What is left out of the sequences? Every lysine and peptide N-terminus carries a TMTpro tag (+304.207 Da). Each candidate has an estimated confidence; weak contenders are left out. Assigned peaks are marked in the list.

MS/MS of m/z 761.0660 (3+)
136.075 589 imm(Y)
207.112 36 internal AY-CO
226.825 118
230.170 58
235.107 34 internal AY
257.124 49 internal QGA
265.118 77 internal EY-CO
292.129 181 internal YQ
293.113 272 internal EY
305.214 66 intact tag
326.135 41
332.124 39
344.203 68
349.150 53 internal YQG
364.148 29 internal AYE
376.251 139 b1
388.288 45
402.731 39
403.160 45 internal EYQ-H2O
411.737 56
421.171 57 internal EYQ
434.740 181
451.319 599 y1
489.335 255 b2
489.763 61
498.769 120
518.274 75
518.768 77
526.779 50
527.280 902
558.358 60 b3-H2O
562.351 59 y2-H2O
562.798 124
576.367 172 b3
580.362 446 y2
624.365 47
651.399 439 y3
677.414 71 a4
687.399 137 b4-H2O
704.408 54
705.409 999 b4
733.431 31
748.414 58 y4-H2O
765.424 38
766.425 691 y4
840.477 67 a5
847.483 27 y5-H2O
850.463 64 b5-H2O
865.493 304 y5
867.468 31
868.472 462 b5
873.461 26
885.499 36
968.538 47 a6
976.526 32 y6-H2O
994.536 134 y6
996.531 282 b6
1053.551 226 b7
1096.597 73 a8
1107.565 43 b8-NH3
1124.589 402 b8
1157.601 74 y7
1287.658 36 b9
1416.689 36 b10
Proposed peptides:
- ALSEYQGAYEVDAEK - 50%
- AISEYQGAYEVDAEK - 50%
Precursor neutral mass: 2280.176 Da

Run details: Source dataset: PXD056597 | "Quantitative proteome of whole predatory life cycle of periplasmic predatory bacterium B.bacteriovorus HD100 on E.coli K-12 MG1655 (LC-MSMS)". The material is from Bdellovibrio bacteriovorus HD100. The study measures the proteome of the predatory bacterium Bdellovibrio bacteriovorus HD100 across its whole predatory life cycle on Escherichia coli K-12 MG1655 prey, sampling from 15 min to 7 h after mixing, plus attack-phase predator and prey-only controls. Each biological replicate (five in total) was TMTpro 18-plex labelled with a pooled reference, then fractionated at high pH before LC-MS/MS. Recorded for this sample: strain: HD100 and K-12 MG1655; material: cell pellet; genotype: wild type; medium: Ca/HEPES buffer. enzyme=trypsin. Instrument: Orbitrap Fusion Lumos.